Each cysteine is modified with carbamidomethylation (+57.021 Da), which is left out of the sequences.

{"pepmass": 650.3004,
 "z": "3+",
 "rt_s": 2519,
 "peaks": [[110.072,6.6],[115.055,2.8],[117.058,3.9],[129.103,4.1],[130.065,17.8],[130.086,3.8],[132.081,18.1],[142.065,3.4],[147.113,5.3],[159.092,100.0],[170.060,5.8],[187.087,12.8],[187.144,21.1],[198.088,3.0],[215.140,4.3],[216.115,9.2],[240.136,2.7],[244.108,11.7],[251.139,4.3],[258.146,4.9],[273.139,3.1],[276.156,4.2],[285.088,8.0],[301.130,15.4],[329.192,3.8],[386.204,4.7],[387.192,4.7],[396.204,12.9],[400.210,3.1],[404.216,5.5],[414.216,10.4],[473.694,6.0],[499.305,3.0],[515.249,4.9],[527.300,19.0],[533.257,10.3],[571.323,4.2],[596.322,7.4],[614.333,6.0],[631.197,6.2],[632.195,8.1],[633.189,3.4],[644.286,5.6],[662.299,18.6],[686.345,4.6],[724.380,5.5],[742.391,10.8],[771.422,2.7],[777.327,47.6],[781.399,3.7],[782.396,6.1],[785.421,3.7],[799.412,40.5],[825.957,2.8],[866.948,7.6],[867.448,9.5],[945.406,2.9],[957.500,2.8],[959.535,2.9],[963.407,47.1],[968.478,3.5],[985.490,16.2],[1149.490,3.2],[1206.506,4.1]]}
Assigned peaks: 147.113: y_1 +K, 276.156: y_2 +E, 404.216: y_3 +Q, 533.257: y_4 +E, 662.299: y_5 +E, 777.327: y_6 +D, 963.407: y_7 +W, 1149.490: y_8 +W, 1206.506: y_9 +G, 301.130: b_2 +HY, 414.216: b_3 +L, 527.300: b_4 +L, 614.333: b_5 +S, 742.391: b_6 +Q, 799.412: b_7 +G, 400.210: b_7^2+, 985.490: b_8 +W, 129.103: y_1-H2O, 130.086: y_1-NH3, 258.146: y_2-H2O, 386.204: y_3-H2O, 387.192: y_3-NH3, 515.249: y_4-H2O, 945.406: y_7-H2O, 473.694: y_7-NH3^2+, 142.065: b_2-H2O^2+, 396.204: b_3-H2O, 596.322: b_5-H2O, 724.380: b_6-H2O, 781.399: b_7-H2O, 273.139: a_2, 499.305: a_4, 771.422: a_7, 957.500: a_8, 216.115: int GW-CO, 244.108: int GW, 110.072: imm. H, 159.092: imm. W, 782.396: b_7-H2O isotope
Peptide: HYLLSQGWWDEEQEK picked at isotope +1 (good, 90%)
Formula: C89H122N22O28
Backbone bonds with an ion: 13 of 14
Protein: 2-oxoisovalerate dehydrogenase subunit alpha, mitochondrial (BCKDHA, P12694)
Species: Homo sapiens
Measured neutral mass: 1947.879 Da (M+1 peak)
Stretches of unproven order: H1-Y2

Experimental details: The sample derives from Homo sapiens. Digestion of the proteins employed trypsin. Dissociation method: HCD.